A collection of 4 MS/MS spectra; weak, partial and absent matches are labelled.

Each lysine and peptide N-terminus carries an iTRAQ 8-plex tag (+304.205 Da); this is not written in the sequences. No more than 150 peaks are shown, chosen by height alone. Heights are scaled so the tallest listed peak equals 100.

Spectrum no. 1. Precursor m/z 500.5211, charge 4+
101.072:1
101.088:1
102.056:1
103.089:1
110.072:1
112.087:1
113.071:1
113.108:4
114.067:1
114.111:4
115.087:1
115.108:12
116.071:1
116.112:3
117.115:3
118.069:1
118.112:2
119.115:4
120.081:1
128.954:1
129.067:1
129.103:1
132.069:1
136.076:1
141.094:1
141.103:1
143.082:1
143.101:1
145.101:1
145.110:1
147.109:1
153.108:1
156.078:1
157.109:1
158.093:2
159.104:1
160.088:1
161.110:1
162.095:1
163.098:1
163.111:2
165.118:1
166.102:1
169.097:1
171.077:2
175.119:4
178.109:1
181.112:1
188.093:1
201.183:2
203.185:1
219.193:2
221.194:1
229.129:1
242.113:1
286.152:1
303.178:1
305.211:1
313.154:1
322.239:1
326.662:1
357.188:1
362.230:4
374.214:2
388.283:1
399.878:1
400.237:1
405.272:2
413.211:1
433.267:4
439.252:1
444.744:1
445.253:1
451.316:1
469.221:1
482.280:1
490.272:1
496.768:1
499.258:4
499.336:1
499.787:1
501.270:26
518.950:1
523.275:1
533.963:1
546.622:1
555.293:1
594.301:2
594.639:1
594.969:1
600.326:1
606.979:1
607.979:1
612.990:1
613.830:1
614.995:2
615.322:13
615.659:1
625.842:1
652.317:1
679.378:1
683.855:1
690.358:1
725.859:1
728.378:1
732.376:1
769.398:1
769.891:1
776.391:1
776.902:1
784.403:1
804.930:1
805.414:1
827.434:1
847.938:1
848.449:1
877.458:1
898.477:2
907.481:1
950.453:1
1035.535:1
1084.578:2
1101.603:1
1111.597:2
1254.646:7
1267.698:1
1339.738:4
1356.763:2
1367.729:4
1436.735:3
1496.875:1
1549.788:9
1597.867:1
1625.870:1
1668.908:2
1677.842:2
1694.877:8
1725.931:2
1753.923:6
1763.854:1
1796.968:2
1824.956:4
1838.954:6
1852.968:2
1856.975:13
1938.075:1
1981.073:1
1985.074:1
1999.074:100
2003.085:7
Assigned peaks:
102.056	imm. E
112.087	imm. R-NH3
113.108	tag reporter
114.111	tag reporter
115.108	tag reporter
116.112	tag reporter
117.115	tag reporter
118.112	tag reporter
119.115	tag reporter
157.109	y1-H2O
158.093	y1-NH3
175.119	y1
229.129	y2-NH3
242.113	int(AP(ox)G)
286.152	y3-NH3
303.178	y3
305.211	intact tag
357.188	y4-NH3
362.230	b1
374.214	y4
405.272	a2
433.267	b2
444.744	b6++
445.253	y5
518.950	b13+++
546.622	y17+++
615.322	y7
625.842	y13-NH3++
690.358	y14-NH3++
732.376	b5
769.398	b13-NH3++
804.930	b14-NH3++
877.458	b16++
898.477	y10
1084.578	b8-NH3
1101.603	b8
1111.597	y12
1254.646	b10-NH3
1267.698	y13
1367.729	b11-NH3
1436.735	y15-NH3
1549.788	y16-NH3
1597.867	a14
1625.870	b14
1725.931	a16
1753.923	b16
1796.968	a17
1824.956	b17
1999.074	precursor
Hits:
1. GAP(ox)GERGRP(ox)GLP(ox)GAAGAR (prob. 75%)

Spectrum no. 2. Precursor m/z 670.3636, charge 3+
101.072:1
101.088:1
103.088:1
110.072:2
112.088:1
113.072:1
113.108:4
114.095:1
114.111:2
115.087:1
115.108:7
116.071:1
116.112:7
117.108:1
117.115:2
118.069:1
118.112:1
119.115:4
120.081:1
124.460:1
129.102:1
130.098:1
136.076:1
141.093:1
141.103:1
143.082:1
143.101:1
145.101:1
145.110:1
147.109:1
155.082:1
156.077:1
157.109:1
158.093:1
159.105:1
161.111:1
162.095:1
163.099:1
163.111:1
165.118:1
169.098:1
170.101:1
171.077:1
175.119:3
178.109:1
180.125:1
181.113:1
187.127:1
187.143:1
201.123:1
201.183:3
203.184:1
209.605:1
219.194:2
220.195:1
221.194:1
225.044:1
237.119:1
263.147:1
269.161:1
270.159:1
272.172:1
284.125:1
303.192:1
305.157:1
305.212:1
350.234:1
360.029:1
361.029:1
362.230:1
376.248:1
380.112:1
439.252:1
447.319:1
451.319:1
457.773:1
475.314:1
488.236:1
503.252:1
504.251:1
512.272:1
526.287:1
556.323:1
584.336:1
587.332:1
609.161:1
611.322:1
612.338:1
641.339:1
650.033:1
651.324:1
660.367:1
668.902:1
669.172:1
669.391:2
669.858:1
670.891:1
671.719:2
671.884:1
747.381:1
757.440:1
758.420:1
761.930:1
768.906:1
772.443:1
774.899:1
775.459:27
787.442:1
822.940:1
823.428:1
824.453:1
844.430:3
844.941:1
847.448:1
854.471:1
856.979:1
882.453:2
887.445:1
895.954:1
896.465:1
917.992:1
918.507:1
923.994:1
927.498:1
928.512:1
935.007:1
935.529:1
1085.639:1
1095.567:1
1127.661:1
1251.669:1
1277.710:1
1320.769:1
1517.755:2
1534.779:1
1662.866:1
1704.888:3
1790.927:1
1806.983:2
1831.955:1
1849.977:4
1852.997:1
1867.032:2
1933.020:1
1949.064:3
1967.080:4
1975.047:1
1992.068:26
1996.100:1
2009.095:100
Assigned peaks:
112.088	imm. R-NH3
113.108	tag reporter
114.111	tag reporter
115.108	tag reporter
116.112	tag reporter
117.108	tag reporter
117.115	tag reporter
118.112	tag reporter
119.115	tag reporter
157.109	y1-H2O
158.093	y1-NH3
175.119	y1
305.212	intact tag
362.230	b1
447.319	a2
457.773	b6++
475.314	b2
612.338	b9-NH3++
641.339	y7
758.420	b5
882.453	y10
917.992	b17++
1095.567	y12
1127.661	b8
1251.669	y13
1517.755	y16-NH3
1534.779	y16
2009.095	precursor
Hits:
1. GLPGERGRP(ox)GAP(ox)GPAGAR (prob. 35%)

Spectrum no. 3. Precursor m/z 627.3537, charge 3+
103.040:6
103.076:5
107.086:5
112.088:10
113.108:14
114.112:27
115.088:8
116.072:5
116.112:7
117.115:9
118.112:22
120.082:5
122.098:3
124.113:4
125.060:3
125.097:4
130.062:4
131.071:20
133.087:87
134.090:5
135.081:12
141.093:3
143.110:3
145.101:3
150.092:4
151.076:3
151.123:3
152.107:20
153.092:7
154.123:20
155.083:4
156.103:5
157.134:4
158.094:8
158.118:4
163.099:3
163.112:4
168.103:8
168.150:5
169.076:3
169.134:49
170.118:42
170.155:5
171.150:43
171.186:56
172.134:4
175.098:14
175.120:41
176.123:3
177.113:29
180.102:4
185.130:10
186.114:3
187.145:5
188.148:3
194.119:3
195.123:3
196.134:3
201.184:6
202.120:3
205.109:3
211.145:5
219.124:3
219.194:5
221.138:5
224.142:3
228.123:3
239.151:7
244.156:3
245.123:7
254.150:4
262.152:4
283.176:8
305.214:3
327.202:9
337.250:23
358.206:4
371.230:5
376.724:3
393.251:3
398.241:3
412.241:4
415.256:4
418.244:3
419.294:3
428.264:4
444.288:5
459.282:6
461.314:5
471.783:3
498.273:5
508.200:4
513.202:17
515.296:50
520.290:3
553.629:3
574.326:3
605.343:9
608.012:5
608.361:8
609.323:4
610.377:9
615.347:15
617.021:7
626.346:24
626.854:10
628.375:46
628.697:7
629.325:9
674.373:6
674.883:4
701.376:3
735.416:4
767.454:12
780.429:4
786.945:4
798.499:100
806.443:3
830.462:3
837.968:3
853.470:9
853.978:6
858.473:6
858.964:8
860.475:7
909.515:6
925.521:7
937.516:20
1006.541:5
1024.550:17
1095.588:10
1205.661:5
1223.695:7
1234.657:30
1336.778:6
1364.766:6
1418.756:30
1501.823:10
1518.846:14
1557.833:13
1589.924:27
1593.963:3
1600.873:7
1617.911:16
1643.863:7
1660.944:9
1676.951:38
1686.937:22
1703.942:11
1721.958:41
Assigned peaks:
112.088	imm. R-NH3
113.108	tag reporter
114.112	tag reporter
116.112	tag reporter
117.115	tag reporter
118.112	tag reporter
158.094	y1-NH3
175.120	y1
176.123	y1 isotope
245.123	y2-NH3
254.150	int(PGV)
262.152	y2
305.214	intact tag
376.724	b4++
412.241	b5++
418.244	y4
428.264	y8++
461.314	b1
471.783	y9++
498.273	y5-NH3
515.296	y5
520.290	y10-NH3++
610.377	y6-H2O
674.373	b10-NH3++
701.376	y14-NH3++
735.416	b4-NH3
767.454	y7-NH3
806.443	b5-NH3
925.521	y9-NH3
937.516	b6
1006.541	b7-H2O
1024.550	b7
1095.588	b8
1234.657	b9-NH3
1336.778	a10
1364.766	b10
1418.756	y14
1501.823	b12-NH3
1518.846	b12
1589.924	a13
1600.873	b13-NH3
1617.911	b13
1686.937	b14-H2O
Hits:
1. RGFSANSARLPGVSR picked at isotope +1 (prob. 99%)
PTMs: only the fixed ones; Formula: C73[13C]7H135N28[15N]O23; Calculated mass: 1878.0491 Da; Backbone bonds with an ion: 11 of 14

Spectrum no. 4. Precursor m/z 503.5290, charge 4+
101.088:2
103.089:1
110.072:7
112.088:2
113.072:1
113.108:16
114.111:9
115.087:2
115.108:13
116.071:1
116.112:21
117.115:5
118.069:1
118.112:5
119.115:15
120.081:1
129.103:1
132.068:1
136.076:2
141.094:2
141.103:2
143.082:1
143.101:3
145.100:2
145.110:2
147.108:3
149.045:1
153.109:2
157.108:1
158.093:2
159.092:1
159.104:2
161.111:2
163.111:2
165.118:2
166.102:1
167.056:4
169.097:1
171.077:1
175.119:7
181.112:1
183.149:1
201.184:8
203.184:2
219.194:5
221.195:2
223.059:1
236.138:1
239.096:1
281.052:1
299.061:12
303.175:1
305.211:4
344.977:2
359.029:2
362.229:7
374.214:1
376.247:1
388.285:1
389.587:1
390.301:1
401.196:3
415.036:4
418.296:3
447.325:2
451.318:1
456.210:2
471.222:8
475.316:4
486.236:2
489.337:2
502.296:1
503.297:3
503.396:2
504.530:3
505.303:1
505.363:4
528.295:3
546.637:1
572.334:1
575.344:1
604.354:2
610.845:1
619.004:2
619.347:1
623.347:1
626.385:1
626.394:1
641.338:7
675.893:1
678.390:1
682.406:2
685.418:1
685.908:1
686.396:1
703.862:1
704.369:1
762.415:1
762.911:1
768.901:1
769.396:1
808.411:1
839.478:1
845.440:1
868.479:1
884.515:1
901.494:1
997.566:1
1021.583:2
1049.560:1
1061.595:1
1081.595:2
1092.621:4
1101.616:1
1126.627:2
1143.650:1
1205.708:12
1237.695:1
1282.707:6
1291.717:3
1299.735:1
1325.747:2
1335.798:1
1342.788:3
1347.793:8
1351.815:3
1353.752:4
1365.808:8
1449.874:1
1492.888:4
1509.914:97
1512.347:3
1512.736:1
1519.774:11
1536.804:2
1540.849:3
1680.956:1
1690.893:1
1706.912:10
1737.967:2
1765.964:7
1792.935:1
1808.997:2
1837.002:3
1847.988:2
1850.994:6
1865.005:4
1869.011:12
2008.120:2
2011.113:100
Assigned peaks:
112.088	imm. R-NH3
113.108	tag reporter
114.111	tag reporter
115.108	tag reporter
116.112	tag reporter
117.115	tag reporter
118.112	tag reporter
119.115	tag reporter
157.108	y1-H2O
158.093	y1-NH3
175.119	y1
236.138	y5++
303.175	y3
305.211	intact tag
362.229	b1
374.214	y4
447.325	a2
475.316	b2
528.295	y6
546.637	b14+++
572.334	b8++
610.845	y13-NH3++
619.347	y13++
641.338	y7
703.862	y15-NH3++
704.369	y15-NH3++ isotope
762.415	b13-NH3++
762.911	b13-NH3++ isotope
768.901	y16++
769.396	y9
868.479	y10
1081.595	y12
1126.627	b8-NH3
1143.650	b8
1237.695	y13
1282.707	b10-NH3
1299.735	b10
1353.752	b11-NH3
1519.774	y16-NH3
1536.804	y16
1540.849	b13
1737.967	a16
1765.964	b16
1808.997	a17
1837.002	b17
2011.113	precursor
Hits:
1. GLP(ox)GERGRVGAP(ox)GPAGAR (prob. 70%)

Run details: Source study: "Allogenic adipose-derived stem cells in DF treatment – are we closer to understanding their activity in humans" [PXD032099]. Organism of origin: Homo sapiens. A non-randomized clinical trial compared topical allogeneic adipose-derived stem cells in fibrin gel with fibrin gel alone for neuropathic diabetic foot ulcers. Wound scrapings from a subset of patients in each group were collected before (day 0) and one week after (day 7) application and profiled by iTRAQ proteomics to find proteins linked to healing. Proteins were proteolysed with trypsin. These spectra were measured on Q Exactive. Where isotope peaks gave a fragment's charge, it was converted to its singly charged m/z.